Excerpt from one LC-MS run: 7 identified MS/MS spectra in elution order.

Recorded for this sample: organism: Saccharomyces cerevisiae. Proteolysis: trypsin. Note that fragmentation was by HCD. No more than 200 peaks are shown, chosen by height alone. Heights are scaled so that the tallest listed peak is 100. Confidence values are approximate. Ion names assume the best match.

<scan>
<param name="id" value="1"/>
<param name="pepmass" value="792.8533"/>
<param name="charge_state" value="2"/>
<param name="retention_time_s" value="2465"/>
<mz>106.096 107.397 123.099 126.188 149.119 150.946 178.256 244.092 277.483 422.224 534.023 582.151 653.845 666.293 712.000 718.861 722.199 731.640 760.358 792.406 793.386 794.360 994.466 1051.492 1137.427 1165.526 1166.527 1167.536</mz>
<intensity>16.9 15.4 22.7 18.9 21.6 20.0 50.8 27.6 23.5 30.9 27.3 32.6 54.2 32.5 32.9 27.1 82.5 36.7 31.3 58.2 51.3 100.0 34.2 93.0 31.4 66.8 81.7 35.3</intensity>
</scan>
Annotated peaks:
- y4, 422.224
- y6 +ED, 666.293
- y9 +TVQ, 994.466
- y10 +G, 1051.492
- y11 +N, 1165.526
- b3-18, 244.092
- y11 iso1, 1166.527
- y11 iso2, 1167.536
Suggested sequence: SSSSANGTVQEDTSSK, 0.90
Theoretical neutral mass: 1583.6911 Da; Precursor error: +0.6 ppm

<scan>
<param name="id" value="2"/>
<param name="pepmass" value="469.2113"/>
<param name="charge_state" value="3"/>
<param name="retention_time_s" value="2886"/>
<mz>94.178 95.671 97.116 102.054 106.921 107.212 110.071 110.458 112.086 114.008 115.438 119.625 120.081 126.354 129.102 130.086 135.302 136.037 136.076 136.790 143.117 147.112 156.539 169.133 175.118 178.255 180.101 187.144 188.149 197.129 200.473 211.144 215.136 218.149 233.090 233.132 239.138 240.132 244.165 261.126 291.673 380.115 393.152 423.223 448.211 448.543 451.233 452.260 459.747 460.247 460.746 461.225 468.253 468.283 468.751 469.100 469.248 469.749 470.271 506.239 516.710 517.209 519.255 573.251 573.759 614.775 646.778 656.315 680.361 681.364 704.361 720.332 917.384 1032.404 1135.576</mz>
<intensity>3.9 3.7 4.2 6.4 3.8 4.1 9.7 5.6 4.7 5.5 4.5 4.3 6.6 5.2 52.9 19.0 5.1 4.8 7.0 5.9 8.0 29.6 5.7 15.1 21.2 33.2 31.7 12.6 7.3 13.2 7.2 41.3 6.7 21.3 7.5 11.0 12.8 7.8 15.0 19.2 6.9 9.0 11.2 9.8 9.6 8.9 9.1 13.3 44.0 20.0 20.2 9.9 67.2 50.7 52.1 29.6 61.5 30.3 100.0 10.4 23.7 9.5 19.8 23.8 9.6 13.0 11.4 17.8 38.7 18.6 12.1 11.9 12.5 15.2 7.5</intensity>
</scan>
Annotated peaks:
- y1 +K, 147.112
- y5, 519.255
- y6 +H, 656.315
- y8 +C[+71.0371]S, 917.384
- y9 +D, 1032.404
- y9^2, 516.710
- y10^2 +I, 573.251
- y11^2 +M[+15.9949], 646.778
- b2 +IM[+15.9949], 261.126
- y1-18, 129.102
- y1-17, 130.086
- b2-64, 197.129
- a2, 233.132
- imm(H), 110.071
- y9^2 iso1, 517.209
- y10^2 iso1, 573.759
Suggested sequence: IM[+15.9949]IDC[+71.0371]SHGNSNK, 0.90

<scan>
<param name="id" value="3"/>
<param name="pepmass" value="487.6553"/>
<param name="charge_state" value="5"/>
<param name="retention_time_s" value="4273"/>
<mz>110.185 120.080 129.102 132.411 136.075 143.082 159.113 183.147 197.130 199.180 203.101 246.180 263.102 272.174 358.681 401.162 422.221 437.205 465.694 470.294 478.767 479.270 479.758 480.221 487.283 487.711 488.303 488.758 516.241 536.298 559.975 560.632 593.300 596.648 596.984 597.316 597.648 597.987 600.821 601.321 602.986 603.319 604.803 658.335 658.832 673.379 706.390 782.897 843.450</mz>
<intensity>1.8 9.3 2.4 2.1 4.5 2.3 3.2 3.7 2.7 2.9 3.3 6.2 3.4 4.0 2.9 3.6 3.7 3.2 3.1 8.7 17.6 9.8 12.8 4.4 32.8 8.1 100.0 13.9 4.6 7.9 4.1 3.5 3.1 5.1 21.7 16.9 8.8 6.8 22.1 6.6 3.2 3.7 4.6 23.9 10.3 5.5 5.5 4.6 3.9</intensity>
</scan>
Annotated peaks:
- y4, 437.205
- y5 +R, 593.300
- y6 +L, 706.390
- y7 +H, 843.450
- y7^2, 422.221
- y8^2 +L, 478.767
- y10^2 +HD, 604.803
- y13^2 +NNK, 782.897
- y14^3 +L, 559.975
- b4-18, 401.162
- imm(Y), 136.075
- y8^2 iso1, 479.270
Suggested sequence: STTEPIQLNNKHDLHLRPGTY, 0.90
Theoretical neutral mass: 2433.2401 Da; Precursor error: +0.0 ppm

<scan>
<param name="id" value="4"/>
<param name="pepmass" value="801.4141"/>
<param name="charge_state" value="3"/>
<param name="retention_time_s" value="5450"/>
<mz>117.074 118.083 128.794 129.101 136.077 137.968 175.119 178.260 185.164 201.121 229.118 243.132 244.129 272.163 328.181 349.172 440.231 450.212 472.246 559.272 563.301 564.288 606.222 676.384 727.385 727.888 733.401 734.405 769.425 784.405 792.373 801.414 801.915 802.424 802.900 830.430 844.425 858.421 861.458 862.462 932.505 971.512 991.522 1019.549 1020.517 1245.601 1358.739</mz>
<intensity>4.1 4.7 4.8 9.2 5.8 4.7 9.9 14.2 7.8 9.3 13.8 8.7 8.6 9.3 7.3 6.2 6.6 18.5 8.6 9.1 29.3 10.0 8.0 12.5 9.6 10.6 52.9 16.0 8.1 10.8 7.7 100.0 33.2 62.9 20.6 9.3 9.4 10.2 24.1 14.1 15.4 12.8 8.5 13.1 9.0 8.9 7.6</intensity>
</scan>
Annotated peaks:
- y1 +R, 175.119
- y2 +C[+71.0371], 349.172
- y3 +T, 450.212
- y4 +I, 563.301
- y5 +I, 676.384
- y6 +G, 733.401
- y7 +Q, 861.458
- y8 +A, 932.505
- y9 +S, 1019.549
- b3 +SAL, 272.163
- b5 +EA, 472.246
- b8 +EKE, 858.421
- b9 +L, 971.512
- y7-17, 844.425
- a8, 830.430
- y6 iso1, 734.405
- y7 iso1, 862.462
Suggested sequence: SALEAEKELLNGQSAQGIITC[+71.0371]R, 0.90

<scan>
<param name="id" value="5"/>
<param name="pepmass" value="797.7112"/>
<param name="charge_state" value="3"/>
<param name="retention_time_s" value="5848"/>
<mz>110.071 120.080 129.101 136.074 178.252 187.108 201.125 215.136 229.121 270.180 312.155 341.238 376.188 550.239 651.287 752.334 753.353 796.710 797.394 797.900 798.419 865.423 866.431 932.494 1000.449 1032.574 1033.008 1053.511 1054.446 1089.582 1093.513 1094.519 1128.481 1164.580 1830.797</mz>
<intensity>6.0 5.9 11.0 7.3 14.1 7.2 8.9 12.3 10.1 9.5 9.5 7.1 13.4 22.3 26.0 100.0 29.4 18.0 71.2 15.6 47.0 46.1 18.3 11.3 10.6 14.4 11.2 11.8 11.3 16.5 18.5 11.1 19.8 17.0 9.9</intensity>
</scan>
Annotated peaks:
- y4, 376.188
- y5 +C[+71.0371], 550.239
- y6 +T, 651.287
- y7 +T, 752.334
- y8 +I, 865.423
- y10 +DL, 1093.513
- y11 +A, 1164.580
- b2 +VE, 229.121
- b10, 1128.481
- b3-18, 312.155
- b9-17, 1054.446
- a2, 201.125
- int(IT), 215.136
- imm(Y), 136.074
- y8 iso1, 866.431
- y10 iso1, 1094.519
Suggested sequence: VETYYQESAGVADLITTC[+71.0371]SGGR, 0.90

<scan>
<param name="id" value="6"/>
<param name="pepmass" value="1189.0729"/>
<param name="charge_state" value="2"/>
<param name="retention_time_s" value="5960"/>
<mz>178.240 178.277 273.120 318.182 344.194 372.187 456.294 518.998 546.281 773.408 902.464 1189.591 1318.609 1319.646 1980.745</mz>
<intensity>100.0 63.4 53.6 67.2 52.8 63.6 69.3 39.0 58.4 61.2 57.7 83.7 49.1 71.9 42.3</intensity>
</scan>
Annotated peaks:
- y3 +GNK, 318.182
- y5 +EV, 546.281
- y7 +NI, 773.408
- y8 +E, 902.464
- y11 +EC[+71.0371]I, 1318.609
- b3 +GTN, 273.120
- b4 +V, 372.187
- a4, 344.194
Suggested sequence: GTNVLMADGSIEC[+71.0371]IENIEVGNK, 0.90

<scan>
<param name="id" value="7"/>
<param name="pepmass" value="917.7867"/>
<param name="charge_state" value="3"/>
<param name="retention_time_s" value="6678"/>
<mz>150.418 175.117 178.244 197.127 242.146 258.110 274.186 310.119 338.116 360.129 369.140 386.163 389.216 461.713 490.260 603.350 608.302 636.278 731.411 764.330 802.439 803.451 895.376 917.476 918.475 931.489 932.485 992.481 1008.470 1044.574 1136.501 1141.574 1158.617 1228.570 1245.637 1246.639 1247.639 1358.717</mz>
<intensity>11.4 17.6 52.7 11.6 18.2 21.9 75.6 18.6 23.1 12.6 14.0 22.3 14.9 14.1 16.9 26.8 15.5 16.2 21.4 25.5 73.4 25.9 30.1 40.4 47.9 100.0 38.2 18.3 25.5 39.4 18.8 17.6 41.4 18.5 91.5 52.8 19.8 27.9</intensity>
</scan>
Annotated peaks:
- y1 +R, 175.117
- y2 +V, 274.186
- y3 +D, 389.216
- y4 +T, 490.260
- y5 +I, 603.350
- y6 +Q, 731.411
- y7 +A, 802.439
- y8 +E, 931.489
- y9 +L, 1044.574
- y10 +N, 1158.617
- y11 +S, 1245.637
- y12 +I, 1358.717
- b2 +YC[+71.0371], 338.116
- b5 +GQL, 636.278
- b6 +Q, 764.330
- b7 +M, 895.376
- b8 +I, 1008.470
- b9 +Q, 1136.501
- y10-17, 1141.574
- a2, 310.119
- int(QEQ), 386.163
- y8 iso1, 932.485
- y11 iso1, 1246.639
- y11 iso2, 1247.639
Suggested sequence: YC[+71.0371]GQLQMIQEQISNLEAQITDVR, 0.90